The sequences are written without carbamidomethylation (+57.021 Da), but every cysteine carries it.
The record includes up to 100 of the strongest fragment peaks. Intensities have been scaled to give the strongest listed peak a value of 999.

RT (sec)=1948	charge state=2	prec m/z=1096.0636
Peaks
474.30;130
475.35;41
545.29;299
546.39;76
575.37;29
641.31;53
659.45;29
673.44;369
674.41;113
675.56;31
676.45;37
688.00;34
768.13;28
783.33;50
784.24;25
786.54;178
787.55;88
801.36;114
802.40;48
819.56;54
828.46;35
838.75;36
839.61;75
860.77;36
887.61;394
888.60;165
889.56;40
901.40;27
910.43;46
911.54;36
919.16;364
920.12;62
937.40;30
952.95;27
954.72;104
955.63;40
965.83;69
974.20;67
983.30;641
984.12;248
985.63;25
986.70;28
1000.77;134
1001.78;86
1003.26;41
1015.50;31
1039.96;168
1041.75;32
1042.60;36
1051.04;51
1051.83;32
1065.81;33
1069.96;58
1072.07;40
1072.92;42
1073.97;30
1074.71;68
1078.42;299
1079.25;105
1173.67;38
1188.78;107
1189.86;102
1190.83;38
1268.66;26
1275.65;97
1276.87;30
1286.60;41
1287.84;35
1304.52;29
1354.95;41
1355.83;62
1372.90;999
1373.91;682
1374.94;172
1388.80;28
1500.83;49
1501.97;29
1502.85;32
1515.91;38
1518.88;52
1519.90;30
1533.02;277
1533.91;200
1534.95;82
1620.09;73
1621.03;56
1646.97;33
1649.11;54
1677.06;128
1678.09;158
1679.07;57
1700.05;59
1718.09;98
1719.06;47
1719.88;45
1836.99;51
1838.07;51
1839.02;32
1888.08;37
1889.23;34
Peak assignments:
474.30  y_4
545.29  y_5 +A
673.44  y_6 +K
786.54  y_7 +L
887.61  y_8 +T
1000.77  y_9 +I
1188.78  y_11 +ST
1275.65  y_12 +S
1372.90  y_13 +P
1533.02  y_14 +C
1677.06  y_16 +GS
1836.99  y_17 +C
919.16  y_17^2
954.72  y_18^2 +A
983.30  y_19^2 +G
1039.96  y_20^2 +L
659.45  b_7
819.56  b_8 +C
1518.88  b_15
1646.97  b_16 +K
1718.09  b_17 +A
1888.08  b_19 +GI
1355.83  y_13-17
1515.91  y_14-17
641.31  b_7-18
801.36  b_8-18
1173.67  b_12-18
1286.60  b_13-18
1500.83  b_15-18
475.35  y_4 M+1
546.39  y_5 M+1
674.41  y_6 M+1
787.55  y_7 M+1
888.60  y_8 M+1
1001.78  y_9 M+1
1373.91  y_13 M+1
1501.97  b_15-18 M+1
1519.90  b_15 M+1
1533.91  y_14 M+1
1678.09  y_16 M+1
1719.06  b_17 M+1
1838.07  y_17 M+1
1889.23  b_19 M+1
Likeliest peptide: LLGACGSCPSSTITLKAGIER
Estimated confidence: 99%
Precursor mass error: -0.5 ppm; Intensity explained: 69%; Precursor neutral mass: 2190.113 Da

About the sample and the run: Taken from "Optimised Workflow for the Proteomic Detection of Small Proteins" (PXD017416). Sample species: Bacillus subtilis subsp. subtilis str. 168. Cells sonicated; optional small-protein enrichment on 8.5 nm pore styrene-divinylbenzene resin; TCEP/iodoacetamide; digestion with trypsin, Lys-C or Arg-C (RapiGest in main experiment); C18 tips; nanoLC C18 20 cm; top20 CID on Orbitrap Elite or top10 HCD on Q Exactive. Experimental condition: strain: 168 trp+; material: cells (intracellular proteins); extract: Arg-C digest; method: LTQ Orbitrap Elite, CID. The digestion used trypsin. Peptide fragmentation: CID. Expect fragment mass errors of up to 0.5 m/z.